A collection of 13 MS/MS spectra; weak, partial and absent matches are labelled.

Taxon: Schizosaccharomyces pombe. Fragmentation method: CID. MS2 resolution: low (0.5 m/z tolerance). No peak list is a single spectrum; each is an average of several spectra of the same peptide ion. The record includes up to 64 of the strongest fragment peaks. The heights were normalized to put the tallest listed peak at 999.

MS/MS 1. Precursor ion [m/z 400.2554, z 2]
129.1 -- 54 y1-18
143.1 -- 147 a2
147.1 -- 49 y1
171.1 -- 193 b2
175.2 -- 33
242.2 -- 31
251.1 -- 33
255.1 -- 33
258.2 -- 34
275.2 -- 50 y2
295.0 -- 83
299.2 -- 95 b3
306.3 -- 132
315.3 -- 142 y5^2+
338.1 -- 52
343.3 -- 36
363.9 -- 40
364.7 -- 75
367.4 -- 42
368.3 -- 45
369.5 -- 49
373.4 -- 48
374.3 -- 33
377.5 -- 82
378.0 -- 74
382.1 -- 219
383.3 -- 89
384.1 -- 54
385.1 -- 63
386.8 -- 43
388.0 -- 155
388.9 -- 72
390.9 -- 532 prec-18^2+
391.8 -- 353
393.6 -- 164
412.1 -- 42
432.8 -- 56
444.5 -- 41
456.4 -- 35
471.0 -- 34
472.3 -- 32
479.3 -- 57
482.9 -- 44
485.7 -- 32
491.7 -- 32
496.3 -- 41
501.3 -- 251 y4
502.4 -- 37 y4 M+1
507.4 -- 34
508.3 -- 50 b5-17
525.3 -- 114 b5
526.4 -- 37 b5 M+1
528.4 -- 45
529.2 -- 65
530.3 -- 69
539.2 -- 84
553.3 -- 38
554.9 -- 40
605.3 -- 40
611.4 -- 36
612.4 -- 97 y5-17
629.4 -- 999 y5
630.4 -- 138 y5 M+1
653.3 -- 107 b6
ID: AVQLLQK
ID confidence: low
Next best: AVQIIQK, low
I/L variants: identical fragment masses.

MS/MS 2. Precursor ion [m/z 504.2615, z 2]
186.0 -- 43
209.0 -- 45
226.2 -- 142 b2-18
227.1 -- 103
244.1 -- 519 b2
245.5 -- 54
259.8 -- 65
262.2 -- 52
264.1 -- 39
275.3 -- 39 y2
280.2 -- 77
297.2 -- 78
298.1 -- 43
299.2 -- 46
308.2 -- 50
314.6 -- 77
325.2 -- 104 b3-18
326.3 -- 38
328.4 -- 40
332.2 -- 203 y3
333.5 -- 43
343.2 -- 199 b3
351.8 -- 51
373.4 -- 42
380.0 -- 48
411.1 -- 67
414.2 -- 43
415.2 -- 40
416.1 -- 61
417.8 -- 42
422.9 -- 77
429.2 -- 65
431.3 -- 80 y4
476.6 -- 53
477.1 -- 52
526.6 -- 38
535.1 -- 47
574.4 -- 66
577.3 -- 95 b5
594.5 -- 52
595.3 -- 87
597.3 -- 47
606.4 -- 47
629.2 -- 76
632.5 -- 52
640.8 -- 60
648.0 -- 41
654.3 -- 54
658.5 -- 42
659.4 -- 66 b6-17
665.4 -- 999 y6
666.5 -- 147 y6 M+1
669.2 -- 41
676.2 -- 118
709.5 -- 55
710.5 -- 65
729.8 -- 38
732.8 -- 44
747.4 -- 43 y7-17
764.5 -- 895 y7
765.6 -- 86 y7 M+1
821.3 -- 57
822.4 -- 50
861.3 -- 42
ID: DQVYAVGQK
ID confidence: very high

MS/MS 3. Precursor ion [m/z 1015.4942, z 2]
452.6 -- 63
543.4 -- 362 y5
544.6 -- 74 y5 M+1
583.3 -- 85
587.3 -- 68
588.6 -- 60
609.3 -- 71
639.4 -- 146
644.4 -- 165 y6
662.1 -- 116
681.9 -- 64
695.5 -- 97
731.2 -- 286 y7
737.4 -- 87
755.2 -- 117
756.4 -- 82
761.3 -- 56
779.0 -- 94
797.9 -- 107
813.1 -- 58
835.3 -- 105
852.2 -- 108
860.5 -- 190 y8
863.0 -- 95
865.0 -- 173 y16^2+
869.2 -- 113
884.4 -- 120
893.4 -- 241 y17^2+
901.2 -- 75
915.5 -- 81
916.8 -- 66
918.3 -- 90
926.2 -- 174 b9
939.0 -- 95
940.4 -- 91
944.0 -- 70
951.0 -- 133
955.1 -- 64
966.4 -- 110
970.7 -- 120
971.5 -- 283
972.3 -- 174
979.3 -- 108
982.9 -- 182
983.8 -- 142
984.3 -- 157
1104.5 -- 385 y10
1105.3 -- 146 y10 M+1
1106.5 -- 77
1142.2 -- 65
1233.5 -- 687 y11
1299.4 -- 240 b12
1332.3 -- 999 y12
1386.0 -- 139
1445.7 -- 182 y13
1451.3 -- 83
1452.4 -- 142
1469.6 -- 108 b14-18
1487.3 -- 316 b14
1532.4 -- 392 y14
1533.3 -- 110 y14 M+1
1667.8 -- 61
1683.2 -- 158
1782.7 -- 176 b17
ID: DEGPVSIVEDEESTPVVTK
ID confidence: very high

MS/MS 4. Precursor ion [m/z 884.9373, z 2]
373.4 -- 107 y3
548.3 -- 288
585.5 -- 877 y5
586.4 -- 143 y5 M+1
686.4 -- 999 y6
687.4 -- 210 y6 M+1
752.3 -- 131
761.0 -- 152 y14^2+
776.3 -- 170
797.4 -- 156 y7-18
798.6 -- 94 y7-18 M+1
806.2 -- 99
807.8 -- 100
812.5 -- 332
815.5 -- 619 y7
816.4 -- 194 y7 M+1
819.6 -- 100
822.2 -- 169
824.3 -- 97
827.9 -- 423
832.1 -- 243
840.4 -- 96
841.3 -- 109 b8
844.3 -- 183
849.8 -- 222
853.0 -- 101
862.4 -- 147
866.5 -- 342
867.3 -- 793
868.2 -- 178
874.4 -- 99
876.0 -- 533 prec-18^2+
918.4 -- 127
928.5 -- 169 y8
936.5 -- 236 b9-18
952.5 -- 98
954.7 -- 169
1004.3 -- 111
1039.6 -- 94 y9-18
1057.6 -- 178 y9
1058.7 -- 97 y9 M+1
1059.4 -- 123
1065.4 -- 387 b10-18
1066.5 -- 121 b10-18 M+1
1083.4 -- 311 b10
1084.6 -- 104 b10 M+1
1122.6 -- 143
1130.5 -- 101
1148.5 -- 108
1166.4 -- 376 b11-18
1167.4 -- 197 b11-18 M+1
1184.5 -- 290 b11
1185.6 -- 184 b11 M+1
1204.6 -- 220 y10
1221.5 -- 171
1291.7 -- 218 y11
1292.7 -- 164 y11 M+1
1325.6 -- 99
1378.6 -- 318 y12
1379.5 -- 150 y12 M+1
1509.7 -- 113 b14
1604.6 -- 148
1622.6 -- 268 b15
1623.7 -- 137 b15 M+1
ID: FTAASSM[Oxidation]EIETPDLLK
ID confidence: very high

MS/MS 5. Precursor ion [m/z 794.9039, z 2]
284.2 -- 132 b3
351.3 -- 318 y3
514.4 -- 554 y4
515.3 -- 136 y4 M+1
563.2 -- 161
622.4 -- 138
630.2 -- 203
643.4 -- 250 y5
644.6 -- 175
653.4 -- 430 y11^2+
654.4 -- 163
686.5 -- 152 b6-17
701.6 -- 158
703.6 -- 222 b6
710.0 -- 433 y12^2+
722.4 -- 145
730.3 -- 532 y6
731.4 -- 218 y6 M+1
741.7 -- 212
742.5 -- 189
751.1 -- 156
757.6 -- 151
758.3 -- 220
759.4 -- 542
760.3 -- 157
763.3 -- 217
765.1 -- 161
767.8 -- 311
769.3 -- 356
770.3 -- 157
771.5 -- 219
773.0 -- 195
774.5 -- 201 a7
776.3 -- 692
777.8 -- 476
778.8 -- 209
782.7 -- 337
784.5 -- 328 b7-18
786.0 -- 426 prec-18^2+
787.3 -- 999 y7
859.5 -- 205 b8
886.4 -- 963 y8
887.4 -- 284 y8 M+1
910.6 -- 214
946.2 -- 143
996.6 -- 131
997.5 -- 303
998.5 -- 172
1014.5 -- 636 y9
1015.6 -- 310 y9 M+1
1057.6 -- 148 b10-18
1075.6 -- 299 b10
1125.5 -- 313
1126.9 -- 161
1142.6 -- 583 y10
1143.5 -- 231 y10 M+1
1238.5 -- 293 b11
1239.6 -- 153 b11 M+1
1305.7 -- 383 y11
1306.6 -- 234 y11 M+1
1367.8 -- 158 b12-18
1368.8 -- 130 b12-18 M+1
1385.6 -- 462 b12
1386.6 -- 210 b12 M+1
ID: GLLYQQVGSEYFGK
ID confidence: very high

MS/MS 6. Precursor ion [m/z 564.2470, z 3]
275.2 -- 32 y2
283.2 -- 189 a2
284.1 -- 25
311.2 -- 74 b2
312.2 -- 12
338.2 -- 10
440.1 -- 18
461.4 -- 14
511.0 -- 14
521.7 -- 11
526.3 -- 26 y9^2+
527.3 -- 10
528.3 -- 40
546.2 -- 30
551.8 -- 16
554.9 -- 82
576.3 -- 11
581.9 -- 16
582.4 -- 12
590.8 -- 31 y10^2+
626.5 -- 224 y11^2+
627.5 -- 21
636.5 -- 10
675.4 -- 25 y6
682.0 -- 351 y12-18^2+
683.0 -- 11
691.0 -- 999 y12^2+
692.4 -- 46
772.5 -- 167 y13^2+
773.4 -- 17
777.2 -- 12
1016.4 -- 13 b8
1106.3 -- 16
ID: FYEAEC[Carbamidomethyl]TDVDADKK
ID confidence: very high

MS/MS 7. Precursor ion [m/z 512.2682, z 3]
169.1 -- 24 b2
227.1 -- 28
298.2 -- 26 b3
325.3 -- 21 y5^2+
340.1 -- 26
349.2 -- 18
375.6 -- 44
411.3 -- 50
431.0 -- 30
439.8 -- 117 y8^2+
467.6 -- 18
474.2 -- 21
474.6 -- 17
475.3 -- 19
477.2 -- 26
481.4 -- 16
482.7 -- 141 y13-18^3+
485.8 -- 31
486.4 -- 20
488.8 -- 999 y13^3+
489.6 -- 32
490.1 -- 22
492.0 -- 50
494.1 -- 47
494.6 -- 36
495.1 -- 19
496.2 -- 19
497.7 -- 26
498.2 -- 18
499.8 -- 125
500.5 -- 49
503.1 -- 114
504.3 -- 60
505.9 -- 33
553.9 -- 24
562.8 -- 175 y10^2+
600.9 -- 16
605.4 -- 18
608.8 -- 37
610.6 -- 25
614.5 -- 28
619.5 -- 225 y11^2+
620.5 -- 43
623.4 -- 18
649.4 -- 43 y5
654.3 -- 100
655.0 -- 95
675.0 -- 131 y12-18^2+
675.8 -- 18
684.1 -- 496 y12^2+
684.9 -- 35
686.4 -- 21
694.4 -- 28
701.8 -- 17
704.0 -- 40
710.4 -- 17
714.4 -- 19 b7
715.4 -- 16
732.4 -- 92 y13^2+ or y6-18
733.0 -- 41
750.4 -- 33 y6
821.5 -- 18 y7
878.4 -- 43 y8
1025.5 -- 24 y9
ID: APELVFGATHYTTK
ID confidence: very high

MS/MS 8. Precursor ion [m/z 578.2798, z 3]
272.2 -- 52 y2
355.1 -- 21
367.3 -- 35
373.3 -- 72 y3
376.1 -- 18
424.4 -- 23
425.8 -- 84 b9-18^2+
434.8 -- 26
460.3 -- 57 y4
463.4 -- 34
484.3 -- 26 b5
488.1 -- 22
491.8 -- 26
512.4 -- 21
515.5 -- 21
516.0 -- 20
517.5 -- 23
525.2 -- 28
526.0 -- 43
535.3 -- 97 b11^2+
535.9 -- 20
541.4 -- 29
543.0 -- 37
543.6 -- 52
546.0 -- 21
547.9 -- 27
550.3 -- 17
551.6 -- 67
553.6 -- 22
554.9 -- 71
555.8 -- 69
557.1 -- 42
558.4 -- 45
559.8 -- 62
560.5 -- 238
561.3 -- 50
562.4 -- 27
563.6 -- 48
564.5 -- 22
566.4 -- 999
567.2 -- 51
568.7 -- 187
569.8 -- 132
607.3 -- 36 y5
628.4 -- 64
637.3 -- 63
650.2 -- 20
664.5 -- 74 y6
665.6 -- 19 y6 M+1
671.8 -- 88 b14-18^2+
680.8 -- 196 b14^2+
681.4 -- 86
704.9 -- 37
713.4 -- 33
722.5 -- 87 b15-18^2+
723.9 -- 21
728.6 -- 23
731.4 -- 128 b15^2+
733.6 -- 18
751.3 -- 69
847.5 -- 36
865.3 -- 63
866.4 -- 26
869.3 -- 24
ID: HSTASPSTVNSGFSTPR
ID confidence: very high

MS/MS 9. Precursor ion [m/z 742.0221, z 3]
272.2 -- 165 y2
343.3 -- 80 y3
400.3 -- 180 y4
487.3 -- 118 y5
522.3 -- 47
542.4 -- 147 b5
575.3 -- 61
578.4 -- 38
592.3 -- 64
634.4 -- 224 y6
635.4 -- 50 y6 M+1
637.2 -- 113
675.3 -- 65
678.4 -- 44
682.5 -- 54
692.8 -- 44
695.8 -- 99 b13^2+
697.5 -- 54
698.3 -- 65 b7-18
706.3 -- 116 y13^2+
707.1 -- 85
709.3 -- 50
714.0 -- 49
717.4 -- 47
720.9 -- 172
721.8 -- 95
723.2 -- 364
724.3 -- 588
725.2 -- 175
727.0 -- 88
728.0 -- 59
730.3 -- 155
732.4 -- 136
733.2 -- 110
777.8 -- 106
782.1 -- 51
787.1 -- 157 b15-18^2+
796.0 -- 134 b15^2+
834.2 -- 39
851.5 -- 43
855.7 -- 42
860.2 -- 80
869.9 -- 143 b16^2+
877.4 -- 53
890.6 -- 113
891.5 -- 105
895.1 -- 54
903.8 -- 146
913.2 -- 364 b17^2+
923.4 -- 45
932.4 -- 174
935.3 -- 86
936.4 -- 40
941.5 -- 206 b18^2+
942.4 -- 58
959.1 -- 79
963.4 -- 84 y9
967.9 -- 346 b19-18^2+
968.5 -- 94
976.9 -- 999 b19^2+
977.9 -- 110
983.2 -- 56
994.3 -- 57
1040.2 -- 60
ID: ESSTHSSPSFTLESLFSGAPR
ID confidence: high

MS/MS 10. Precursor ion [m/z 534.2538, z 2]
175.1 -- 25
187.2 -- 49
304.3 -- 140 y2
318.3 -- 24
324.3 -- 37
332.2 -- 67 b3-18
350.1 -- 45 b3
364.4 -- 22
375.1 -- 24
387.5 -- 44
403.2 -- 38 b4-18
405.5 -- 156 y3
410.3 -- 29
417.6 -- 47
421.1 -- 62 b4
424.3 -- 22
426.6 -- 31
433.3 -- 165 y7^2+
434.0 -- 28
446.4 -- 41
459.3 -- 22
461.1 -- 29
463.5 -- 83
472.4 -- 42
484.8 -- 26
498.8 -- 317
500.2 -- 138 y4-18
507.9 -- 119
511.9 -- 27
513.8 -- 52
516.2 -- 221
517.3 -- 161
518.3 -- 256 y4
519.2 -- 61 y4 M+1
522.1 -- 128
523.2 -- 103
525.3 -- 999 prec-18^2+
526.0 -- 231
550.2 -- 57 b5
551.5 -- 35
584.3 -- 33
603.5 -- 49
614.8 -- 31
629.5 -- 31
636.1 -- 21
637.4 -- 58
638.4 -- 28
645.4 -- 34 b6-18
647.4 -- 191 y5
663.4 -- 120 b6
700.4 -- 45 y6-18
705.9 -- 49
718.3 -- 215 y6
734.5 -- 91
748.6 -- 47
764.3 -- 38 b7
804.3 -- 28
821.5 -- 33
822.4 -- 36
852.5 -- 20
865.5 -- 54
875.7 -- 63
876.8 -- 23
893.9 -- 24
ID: DSFAELTER
ID confidence: very high

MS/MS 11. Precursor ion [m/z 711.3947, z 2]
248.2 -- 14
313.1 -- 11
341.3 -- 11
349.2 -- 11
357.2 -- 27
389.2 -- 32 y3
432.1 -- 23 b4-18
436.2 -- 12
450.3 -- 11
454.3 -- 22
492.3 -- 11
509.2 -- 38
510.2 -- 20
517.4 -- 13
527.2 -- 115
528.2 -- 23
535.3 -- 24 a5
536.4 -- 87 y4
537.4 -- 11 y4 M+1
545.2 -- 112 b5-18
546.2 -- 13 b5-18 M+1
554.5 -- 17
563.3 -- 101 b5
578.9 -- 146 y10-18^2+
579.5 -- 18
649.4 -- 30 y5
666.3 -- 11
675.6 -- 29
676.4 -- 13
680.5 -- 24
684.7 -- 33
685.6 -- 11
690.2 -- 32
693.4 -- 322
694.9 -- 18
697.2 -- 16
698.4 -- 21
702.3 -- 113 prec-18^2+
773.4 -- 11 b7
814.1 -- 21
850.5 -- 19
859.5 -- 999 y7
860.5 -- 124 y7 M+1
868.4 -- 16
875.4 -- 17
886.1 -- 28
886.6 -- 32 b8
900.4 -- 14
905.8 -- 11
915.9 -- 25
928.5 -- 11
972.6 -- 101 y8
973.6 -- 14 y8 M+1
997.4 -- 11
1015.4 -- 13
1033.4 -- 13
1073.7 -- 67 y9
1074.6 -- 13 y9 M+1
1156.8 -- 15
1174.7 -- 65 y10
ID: C[Carbamidomethyl]STTLPIIFTIR
ID confidence: very high

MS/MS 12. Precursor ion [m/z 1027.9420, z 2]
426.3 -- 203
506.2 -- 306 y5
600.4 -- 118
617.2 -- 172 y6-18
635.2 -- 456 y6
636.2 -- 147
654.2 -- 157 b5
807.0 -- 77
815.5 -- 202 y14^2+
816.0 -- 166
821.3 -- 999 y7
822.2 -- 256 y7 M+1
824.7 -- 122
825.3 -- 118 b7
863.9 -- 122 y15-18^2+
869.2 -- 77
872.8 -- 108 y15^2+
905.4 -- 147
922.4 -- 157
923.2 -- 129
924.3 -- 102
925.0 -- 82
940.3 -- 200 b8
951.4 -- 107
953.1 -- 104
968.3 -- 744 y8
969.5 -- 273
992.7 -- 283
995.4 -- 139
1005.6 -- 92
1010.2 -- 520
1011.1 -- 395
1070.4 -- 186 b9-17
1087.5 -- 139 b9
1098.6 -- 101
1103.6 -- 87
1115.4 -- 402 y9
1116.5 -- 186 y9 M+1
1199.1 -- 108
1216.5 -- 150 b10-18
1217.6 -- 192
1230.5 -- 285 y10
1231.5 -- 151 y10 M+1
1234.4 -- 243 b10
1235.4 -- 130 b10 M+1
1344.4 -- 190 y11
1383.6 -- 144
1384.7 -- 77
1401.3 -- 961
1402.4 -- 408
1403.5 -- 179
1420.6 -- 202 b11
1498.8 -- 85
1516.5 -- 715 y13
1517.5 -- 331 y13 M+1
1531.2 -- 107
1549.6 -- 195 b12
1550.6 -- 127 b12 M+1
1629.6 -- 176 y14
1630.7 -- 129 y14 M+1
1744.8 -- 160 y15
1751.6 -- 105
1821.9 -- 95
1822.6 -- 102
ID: FYDLDGNDFFWESNASK
ID confidence: very high

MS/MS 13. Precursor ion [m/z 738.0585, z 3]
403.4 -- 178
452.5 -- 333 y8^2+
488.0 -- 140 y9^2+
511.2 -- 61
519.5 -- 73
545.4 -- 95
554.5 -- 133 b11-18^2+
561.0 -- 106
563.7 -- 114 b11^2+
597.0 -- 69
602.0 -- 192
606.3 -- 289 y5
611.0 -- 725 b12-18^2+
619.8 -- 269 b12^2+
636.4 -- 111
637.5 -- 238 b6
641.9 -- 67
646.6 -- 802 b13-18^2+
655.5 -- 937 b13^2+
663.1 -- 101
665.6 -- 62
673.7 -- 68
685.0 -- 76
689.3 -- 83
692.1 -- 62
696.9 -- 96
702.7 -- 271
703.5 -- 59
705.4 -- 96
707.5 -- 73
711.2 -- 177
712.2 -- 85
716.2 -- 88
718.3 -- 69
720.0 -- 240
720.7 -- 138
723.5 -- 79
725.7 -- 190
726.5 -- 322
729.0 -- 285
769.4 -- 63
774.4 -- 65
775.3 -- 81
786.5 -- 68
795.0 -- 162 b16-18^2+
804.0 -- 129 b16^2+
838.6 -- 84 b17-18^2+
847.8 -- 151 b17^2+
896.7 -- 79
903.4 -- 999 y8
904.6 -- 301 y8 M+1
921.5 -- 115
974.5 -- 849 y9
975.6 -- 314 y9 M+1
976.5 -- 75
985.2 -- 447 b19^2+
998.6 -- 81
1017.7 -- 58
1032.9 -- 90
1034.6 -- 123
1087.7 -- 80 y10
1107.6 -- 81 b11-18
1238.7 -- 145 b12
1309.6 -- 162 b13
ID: HSTTPISLSNSIAPSLSFQPK
ID confidence: high